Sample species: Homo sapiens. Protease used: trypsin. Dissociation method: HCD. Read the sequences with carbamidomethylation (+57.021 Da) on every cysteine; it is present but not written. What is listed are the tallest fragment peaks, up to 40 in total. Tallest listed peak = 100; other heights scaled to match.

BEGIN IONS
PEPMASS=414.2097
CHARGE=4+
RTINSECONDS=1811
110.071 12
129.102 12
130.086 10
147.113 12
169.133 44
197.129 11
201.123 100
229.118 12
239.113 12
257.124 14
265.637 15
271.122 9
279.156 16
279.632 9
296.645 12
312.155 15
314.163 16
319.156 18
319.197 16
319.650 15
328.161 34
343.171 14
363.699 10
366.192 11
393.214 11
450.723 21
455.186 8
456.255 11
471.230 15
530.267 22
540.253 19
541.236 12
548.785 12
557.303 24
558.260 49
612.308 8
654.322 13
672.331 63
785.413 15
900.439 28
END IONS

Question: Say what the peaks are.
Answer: 201.123 (y2-NH3), 672.331 (y6), 558.260 (b5), 169.133 (PV-CO internal), 328.161 (b6^2), 900.439 (y8), 557.303 (y5), 530.267 (a5), 450.723 (y8^2), 540.253 (b5-H2O), 319.156 (b6-H2O^2), 319.197 (y3), 279.156 (y5^2), 471.230 (b4), 312.155 (PVD internal), 319.650 (b6-NH3^2), 785.413 (y7), 343.171 (b3), 654.322 (y6-H2O), 129.102 (y1-H2O), 541.236 (b5-NH3), 110.071 (imm H), 239.113 (TH internal), 147.113 (y1), 548.785 (y10^2), 229.118 (DI internal), 456.255 (y4), 197.129 (PV internal), 393.214 (y7^2), 366.192 (y10^3), 130.086 (y1-NH3), 279.632 (b5^2), 271.122 (b5-NH3^2), 455.186 (DTHT internal)

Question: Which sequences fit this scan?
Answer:
1. GERQSPVDIDTHTAK (99%)

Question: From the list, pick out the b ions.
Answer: b3, b4, b5 and b6.